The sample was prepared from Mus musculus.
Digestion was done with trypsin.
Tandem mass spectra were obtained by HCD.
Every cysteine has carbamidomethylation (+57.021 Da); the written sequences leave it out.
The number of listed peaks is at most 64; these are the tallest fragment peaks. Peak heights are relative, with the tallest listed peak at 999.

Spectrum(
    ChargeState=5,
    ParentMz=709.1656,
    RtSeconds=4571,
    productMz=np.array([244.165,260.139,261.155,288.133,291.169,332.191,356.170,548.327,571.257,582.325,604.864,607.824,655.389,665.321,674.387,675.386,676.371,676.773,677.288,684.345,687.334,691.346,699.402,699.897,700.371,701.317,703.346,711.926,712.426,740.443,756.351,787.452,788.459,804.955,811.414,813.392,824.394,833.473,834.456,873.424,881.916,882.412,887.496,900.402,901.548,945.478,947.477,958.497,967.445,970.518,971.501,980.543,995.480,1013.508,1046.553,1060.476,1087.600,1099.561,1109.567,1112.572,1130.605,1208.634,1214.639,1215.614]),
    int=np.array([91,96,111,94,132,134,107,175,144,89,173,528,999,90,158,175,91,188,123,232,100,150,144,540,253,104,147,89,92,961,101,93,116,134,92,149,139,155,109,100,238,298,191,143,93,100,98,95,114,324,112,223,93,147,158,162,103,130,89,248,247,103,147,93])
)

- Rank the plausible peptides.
  FAHTNIESLVKEYDDNGEGITIFRPLHLANK 99%

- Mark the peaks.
  261.155 is y2 +NK, 332.191 is y3 +A, 582.325 is y5 +HL, 548.327 is y9(2+), 604.864 is y10(2+) +I, 655.389 is y11(2+) +T, 711.926 is y12(2+) +I, 740.443 is y13(2+) +G, 804.955 is y14(2+) +E, 833.473 is y15(2+) +G, 1215.614 is y21(2+), 356.170 is b3 +FAH, 571.257 is b5 +TN, 684.345 is b6 +I, 813.392 is b7 +E, 1013.508 is b9 +SL, 1112.572 is b10 +V, 824.394 is b14(2+), 881.916 is b15(2+) +D, 967.445 is b17(2+) +NG, 1060.476 is b19(2+) +EG, 882.412 is b8-18, 995.480 is b9-18, 712.426 is y12(2+)+i

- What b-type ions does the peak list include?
  b3, b5, b6, b7, b9, b10, b14, b15, b17 and b19.

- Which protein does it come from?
  Protein disulfide-isomerase A3 (Pdia3, P27773), residues 184 to 214.

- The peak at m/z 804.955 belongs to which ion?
  Assignment for m/z 804.955: y14(2+), i.e. the last 14 residues (EGITIFRPLHLANK), charge 2+.

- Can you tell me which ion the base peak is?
  Identity of m/z 655.389: y11(2+) - the last 11 residues (TIFRPLHLANK), charge 2+.